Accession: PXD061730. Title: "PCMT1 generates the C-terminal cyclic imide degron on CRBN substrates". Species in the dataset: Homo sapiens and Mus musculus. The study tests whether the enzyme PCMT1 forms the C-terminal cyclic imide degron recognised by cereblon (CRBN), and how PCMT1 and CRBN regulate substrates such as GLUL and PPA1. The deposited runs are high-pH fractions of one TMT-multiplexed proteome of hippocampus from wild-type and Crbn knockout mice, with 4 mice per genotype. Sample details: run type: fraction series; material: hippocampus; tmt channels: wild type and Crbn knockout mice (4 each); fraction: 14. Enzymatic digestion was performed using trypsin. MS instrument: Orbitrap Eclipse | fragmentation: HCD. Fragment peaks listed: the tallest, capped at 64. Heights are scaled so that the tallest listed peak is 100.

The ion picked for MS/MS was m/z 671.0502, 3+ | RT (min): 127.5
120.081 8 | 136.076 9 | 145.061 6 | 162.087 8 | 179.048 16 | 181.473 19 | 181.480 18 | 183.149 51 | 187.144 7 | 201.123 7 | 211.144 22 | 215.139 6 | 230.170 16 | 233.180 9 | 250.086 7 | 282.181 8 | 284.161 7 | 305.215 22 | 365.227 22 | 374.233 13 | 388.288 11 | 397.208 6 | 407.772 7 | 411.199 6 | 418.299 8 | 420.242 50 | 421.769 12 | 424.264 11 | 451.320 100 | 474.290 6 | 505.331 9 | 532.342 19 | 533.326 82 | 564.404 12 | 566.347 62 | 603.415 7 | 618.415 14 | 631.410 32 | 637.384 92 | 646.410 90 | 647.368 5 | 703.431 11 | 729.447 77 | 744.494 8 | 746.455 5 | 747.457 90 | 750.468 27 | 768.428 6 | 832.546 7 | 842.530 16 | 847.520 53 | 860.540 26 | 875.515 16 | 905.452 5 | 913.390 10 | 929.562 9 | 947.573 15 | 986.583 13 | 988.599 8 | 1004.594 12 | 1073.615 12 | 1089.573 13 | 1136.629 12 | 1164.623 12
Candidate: [+304.2071]-DLITLSGC[+57.0215]PLADK[+304.2071]
ID confidence: 99%
Mods: a TMTpro tag on the N-terminus, carbamidomethylation on C8 and a TMTpro tag on K13; Chemical formula: C76[13C]14H153N17[15N]4O27S; Calculated mass: 2010.1317 Da; Bonds covered: 12 of 12; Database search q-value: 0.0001; Order not shown by the fragments: none
Assigned peaks: int. SG 145.061; int. PL-28 183.149; int. IT-28 187.144; int. LS 201.123; int. PL 211.144; int. IT 215.139; int. PLA 282.181; cleaved tag 305.215; int. PLAD 397.208; b1 420.242; y5^2+ 424.264; y1 451.320; a2 505.331; b2 533.326; y2 566.347; a3 618.415; y3 637.384; b3 646.410; b4-18 729.447; b4 747.457; y4 750.468; a5 832.546; b5-18 842.530; y5 847.520; b5 860.540; b6-18 929.562; b6 947.573; b7-18 986.583; b7 1004.594; a8 1136.629; b8 1164.623